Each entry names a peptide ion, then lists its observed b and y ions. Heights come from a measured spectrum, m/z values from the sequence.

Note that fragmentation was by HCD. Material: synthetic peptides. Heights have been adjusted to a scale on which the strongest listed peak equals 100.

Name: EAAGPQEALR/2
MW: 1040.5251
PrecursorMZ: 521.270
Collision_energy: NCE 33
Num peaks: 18
175.119 22 y_1
201.087 27 b_2
272.124 4 b_3
288.203 11 y_2
308.674 1 y_5²⁺
329.146 2 b_4
357.201 100 y_6²⁺
359.240 29 y_3
385.711 26 y_7²⁺
421.230 8 y_8²⁺
426.198 3 b_5
488.283 53 y_4
554.257 1 b_6
616.341 38 y_5
713.394 68 y_6
770.416 75 y_7
841.453 48 y_8
912.490 3 y_9

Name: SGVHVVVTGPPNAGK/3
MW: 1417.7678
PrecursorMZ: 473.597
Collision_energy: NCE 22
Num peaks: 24
147.113 1 y_1
204.134 3 y_2
275.171 2 y_3
290.166 11 b_6²⁺
292.164 100 y_6²⁺
320.674 36 y_7²⁺
339.700 12 b_7²⁺
371.198 39 y_8²⁺
389.214 3 y_4
390.224 26 b_8²⁺
418.735 12 b_9²⁺
420.732 3 y_9²⁺
467.261 3 b_10²⁺
480.257 20 b_5
486.267 77 y_5
579.325 76 b_6
583.320 92 y_6
608.328 1 b_13²⁺
640.341 86 y_7
678.393 66 b_7
741.389 54 y_8
779.441 14 b_8
836.462 22 b_9
840.457 4 y_9

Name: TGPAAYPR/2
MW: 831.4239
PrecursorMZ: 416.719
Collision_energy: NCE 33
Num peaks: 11
159.076 9 b_2
175.119 23 y_1
256.129 4 b_3
272.172 14 y_2
337.685 43 y_6²⁺
366.195 2 y_7²⁺
435.235 23 y_3
506.272 73 y_4
577.309 100 y_5
674.362 26 y_6
731.383 9 y_7